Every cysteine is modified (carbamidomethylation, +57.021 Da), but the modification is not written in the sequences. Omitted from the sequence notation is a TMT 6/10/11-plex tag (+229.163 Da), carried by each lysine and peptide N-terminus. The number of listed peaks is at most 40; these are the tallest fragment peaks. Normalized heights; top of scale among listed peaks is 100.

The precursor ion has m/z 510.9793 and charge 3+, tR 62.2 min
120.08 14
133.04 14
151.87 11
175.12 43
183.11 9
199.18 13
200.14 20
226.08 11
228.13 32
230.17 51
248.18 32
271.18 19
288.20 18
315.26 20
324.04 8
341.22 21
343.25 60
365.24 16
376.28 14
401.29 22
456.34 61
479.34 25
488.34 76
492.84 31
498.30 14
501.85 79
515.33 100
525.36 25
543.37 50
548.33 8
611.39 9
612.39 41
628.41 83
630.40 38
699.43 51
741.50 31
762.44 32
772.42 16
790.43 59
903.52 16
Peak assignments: Imm-C(cam) = 133.04; y1 = 175.12; int LN-CO = 200.14; int LN = 228.13; intact tag = 230.17; y2-NH3 = 271.18; y2 = 288.20; a1 = 315.26; int LLN = 341.22; b1 = 343.25; y3 = 401.29; b2 = 456.34; y4-NH3 = 498.30; y4 = 515.33; b3-H2O = 525.36; b3 = 543.37; y5-NH3 = 611.39; b4-H2O = 612.39; y5 = 628.41; b4 = 630.40; y6 = 741.50; a5 = 762.44; b5-H2O = 772.42; b5 = 790.43; b6 = 903.52
Assignment: ILSSCLLNLIR, almost certain
Mods: only the fixed ones
Theoretical neutral mass: 1529.9166 Da
Precursor error: -0.4 ppm
Backbone bonds with an ion: 10 of 10
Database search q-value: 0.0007
From protein: Exocyst complex component 6 (Exoc6, O54923)
Position in protein: 528-538
Organism: Rattus norvegicus
Order not shown by the fragments: none

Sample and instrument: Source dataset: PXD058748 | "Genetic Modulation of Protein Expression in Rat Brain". The origin of the sample is Rattus norvegicus. Experimental condition: material: whole brain. enzyme=trypsin. Data were collected with HCD fragmentation on Orbitrap Fusion.